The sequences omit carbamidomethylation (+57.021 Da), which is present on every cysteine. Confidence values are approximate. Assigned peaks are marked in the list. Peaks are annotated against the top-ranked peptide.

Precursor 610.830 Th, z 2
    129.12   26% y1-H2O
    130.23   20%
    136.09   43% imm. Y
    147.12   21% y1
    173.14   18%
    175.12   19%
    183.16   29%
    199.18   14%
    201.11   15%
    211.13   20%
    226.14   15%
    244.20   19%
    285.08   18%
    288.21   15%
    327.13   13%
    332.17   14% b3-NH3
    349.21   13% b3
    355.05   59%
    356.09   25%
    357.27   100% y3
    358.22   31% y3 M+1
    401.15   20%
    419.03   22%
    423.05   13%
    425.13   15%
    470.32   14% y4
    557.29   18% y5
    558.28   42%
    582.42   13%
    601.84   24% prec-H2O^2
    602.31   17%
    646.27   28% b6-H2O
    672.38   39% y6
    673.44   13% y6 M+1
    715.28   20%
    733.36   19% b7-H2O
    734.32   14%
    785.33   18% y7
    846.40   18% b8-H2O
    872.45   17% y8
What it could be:
#1 QGYSIDSIPLK (prob. 98%)
Modifications: none; Formula: C55H89N13O18; Theoretical neutral mass: 1219.6449 Da; Intensity explained: 49%; Cleavages seen: 7 of 10; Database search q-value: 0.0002; Taxon: Trichodesmium erythraeum

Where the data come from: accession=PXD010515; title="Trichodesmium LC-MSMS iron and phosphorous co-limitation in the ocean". Taxonomy: Trichodesmium erythraeum IMS101. Conditions of this sample: strain: IMS101. The peptides come from proteins digested with trypsin. Tandem mass spectra were obtained on Orbitrap Fusion. MS2 resolution: low (0.5 m/z tolerance).